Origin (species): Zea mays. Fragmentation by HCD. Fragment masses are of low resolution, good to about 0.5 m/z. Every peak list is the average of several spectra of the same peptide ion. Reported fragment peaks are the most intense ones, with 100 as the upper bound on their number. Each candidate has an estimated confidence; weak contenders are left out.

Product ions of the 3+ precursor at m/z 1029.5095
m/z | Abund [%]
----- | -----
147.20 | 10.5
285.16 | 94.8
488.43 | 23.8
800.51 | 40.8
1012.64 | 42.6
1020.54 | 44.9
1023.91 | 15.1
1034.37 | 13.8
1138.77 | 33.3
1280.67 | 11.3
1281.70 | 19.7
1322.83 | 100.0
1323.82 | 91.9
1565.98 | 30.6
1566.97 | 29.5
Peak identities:
- y1, 147.20
- y4, 488.43
- y10, 1138.77
- y12, 1322.83
- y14, 1565.98
- y18²⁺, 1034.37
- b2, 285.16
- b7, 800.51
- b9, 1020.54
- b11, 1280.67
- y12 isotope, 1323.82
- y14 isotope, 1566.97
Putative peptide: M[+15.9949]HLTATEYGPYLQNEPSPLHTTTIVEK
P(correct): 0.90
Other possibilities: none
Mods: oxidation on M1
Chemical formula: C137H212N34O45S
Share of listed intensity explained: 87%
Order taken from the database: M1-H2, L3-E7, Y8-G9, P10-Y11, L12-Q13, N14-E15, P16-S17, P18-T23, I24-E26